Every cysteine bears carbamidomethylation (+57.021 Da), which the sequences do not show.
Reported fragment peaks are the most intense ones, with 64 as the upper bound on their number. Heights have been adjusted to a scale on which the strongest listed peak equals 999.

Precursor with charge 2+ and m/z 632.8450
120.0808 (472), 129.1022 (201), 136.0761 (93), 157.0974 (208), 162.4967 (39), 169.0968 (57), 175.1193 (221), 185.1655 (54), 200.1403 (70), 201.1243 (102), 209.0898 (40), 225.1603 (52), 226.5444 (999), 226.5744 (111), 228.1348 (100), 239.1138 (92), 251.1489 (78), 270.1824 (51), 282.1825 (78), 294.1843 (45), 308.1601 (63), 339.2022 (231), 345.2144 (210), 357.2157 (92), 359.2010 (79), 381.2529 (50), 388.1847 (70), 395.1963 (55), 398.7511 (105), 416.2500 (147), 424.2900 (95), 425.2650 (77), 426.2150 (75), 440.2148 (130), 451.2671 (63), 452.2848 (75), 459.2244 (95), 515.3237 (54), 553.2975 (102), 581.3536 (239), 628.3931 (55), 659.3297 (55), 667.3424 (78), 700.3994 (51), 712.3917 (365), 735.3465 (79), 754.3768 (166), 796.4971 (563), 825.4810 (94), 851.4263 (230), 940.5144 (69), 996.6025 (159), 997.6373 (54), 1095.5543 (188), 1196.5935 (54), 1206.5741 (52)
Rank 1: (pyro)-QTLNIMGVIHR
Est. probability: 0.99
Chemical formula: C55H93N17O15S; Monoisotopic mass: 1263.6758 Da; Error: -0.3 ppm; Precursor neutral mass: 1263.675 Da; Order not fixed by the main ion series: Q1-N4, G7-V8, I9-H10
Explained peaks:
120.0808 472 ?
129.1022 201 ?
136.0761 93 ?
157.0974 208 ?
162.4967 39 ?
169.0968 57 ?
175.1193 221 y1
185.1655 54 ?
200.1403 70 ?
201.1243 102 ?
209.0898 40 ?
225.1603 52 ?
226.5444 999 ?
226.5744 111 ?
228.1348 100 ?
239.1138 92 ?
251.1489 78 ?
270.1824 51 ?
282.1825 78 ?
294.1843 45 ?
308.1601 63 b3-H2O
339.2022 231 ?
345.2144 210 ?
357.2157 92 ?
359.2010 79 ?
381.2529 50 ?
388.1847 70 ?
395.1963 55 ?
398.7511 105 ?
416.2500 147 ?
424.2900 95 ?
425.2650 77 y3
426.2150 75 ?
440.2148 130 b4
451.2671 63 ?
452.2848 75 ?
459.2244 95 ?
515.3237 54 ?
553.2975 102 b5
581.3536 239 y5
628.3931 55 ?
659.3297 55 ?
667.3424 78 ?
700.3994 51 ?
712.3917 365 y6
735.3465 79 ?
754.3768 166 ?
796.4971 563 ?
825.4810 94 y7
851.4263 230 ?
940.5144 69 ?
996.6025 159 ?
997.6373 54 ?
1095.5543 188 ?
1196.5935 54 ?
1206.5741 52 ?
Probably mixed in: VGFFLHTPFPSSEIYR (3+, m/z 632.99): 157.0974 (b2) | 451.2671 (y3) | 667.3424 (y5) | 754.3768 (y6) | 851.4263 (y7) | 1095.5543 (y9) | 1196.5935 (y10)

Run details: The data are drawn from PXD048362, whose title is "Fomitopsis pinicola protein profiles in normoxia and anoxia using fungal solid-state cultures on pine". The sample analysed here came from Fomitopsis pinicola. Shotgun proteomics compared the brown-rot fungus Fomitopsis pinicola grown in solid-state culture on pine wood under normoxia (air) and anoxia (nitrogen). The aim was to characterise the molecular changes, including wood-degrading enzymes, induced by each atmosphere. Protease used: trypsin. Acquired on Orbitrap Exploris 480.